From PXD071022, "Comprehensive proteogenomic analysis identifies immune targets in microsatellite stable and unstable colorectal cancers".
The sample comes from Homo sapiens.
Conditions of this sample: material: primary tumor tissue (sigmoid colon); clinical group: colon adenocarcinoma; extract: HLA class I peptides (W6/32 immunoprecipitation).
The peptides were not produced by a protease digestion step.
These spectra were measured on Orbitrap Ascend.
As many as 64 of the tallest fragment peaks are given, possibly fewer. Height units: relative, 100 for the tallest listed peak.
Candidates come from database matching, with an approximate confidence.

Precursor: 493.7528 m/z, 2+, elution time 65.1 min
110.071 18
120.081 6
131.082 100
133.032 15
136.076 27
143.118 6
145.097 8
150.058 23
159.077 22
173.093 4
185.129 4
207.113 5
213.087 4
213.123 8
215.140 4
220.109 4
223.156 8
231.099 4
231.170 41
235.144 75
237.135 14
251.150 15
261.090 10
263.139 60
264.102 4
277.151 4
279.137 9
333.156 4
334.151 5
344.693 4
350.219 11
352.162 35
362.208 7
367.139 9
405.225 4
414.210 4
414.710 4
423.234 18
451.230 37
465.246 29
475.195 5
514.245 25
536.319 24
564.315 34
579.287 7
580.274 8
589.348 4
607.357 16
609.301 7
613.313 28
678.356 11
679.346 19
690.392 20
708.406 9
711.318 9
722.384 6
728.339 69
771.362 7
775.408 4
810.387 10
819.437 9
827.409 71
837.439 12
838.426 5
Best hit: TALHLATEM - 0.99
Calculated mass: 985.4903 Da
Error: +0.8 ppm
Explained intensity: 16%
Organism: Homo sapiens
Measured neutral mass: 985.491 Da
Residues the ladder does not order: T1-A2, L3-H4
Peaks accounted for: [(110.07, "imm(H)"), (145.10, "a2"), (150.06, "y1"), (173.09, "b2"), (261.09, "y2-H2O"), (405.23, "b4-H2O"), (423.23, "b4"), (536.32, "b5"), (589.35, "b6-H2O"), (607.36, "b6"), (690.39, "b7-H2O"), (708.41, "b7"), (819.44, "b8-H2O"), (837.44, "b8")]
Apparently also in the isolation window: SAVDVHINM [z=2] - b2 159.08, y2 264.10, y4 514.25, b6 609.30, y5 613.31, b7 722.38, y6 728.34, y7 827.41